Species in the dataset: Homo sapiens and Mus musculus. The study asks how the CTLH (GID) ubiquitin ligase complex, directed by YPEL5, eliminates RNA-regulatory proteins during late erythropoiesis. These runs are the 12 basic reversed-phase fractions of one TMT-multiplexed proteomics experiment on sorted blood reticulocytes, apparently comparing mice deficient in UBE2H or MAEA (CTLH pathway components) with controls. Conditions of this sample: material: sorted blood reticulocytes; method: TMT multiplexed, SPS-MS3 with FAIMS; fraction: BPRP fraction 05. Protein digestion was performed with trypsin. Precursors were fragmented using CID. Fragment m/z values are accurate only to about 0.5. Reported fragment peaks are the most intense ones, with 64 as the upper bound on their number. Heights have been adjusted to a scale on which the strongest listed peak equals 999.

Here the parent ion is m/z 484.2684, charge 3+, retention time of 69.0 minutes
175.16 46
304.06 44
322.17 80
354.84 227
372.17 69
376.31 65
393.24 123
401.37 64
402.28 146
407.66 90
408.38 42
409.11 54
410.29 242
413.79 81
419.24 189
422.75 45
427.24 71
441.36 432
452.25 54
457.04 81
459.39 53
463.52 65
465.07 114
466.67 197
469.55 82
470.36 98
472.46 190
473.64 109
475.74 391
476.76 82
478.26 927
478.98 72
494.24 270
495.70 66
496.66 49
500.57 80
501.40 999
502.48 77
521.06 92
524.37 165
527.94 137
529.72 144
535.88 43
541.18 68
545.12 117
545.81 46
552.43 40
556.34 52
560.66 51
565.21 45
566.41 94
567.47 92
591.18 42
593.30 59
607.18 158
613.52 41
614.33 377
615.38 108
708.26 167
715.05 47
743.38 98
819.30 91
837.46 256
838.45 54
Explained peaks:
- 175.16: y1
- 322.17: y2
- 354.84: y6^2
- 372.17: b5^2
- 393.24: y3
- 402.28: b2
- 413.79: b6-18^2
- 419.24: y7^2
- 422.75: b6^2
- 475.74: y8^2
- 478.26: precursor-18^3
- 501.40: b3
- 502.48: b3 13C
- 529.72: b8^2
- 607.18: y5
- 614.33: b4
- 615.38: b4 13C
- 708.26: y6
- 743.38: b5
- 837.46: y7
- 838.45: y7 13C
Possible sequences: {"(tmt)-TAVLETMT(-h2o)AFR": "40%", "(tmt)-TAVLET(-h2o)MTAFR": "35%"}
Neutral mass: 1449.783 Da